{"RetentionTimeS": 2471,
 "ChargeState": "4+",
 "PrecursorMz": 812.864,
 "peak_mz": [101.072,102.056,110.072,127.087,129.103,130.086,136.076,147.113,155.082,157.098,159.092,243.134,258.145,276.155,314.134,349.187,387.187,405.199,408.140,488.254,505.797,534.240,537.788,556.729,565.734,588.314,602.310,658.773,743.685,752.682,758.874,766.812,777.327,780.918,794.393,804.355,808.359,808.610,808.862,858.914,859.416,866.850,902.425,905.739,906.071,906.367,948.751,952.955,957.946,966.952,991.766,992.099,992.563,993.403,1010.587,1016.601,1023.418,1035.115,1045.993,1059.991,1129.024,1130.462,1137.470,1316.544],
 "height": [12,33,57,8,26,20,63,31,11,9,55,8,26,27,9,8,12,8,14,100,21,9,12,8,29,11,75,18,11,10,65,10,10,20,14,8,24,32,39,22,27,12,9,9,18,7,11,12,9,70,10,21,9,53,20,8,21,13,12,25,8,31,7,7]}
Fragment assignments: 147.113 = y1, 276.155 = y2, 405.199 = y3, 534.240 = y4, 777.327 = y6, 906.367 = y7, 993.403 = y8, 1130.462 = y9, 565.734 = y9++, 1316.544 = y10, 658.773 = y10++, 766.812 = y12++, 866.850 = y14++, 1023.418 = y17++, 1137.470 = y19++, 488.254 = b8++, 537.788 = b9++, 602.310 = b10++, 758.874 = b13++, 794.393 = b14++, 858.914 = b15++, 902.425 = b16++, 966.952 = b17++, 1059.991 = b18++, 752.682 = b19+++, 905.739 = b23+++, 948.751 = b24+++, 991.766 = b25+++, 129.103 = y1-H2O, 130.086 = y1-NH3, 258.145 = y2-H2O, 387.187 = y3-H2O, 556.729 = y9-H2O++, 957.946 = b17-H2O++, 808.359 = p-H2O++++, 808.610 = p-NH3++++, 314.134 = internal PTD, 102.056 = immonium E, 110.072 = immonium H, 159.092 = immonium W, 808.862 = p-NH3++++ iso1, 859.416 = b15++ iso1, 906.071 = b23+++ iso1, 992.099 = b25+++ iso1
Likeliest peptide: RREFITGDVEPTDAESEWHSENEEEEK, 99%
Chemical formula: C136H202N38O55
Calculated monoisotopic mass: 3247.4178 Da
Explained intensity: 80%
Source protein: Nucleosome assembly protein 1-like 4 (NAP1L4, Q99733)
Location: 106-132
Species: Homo sapiens
Stretches of unproven order: R1-D8, P11-D13, N22-E23

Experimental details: The sample under study is from Homo sapiens. Recorded for this sample: strain: HEK293; material: cells; method: SILAC labelling; fraction: 05. Protein cleavage by trypsin. Fragmentation mode: HCD.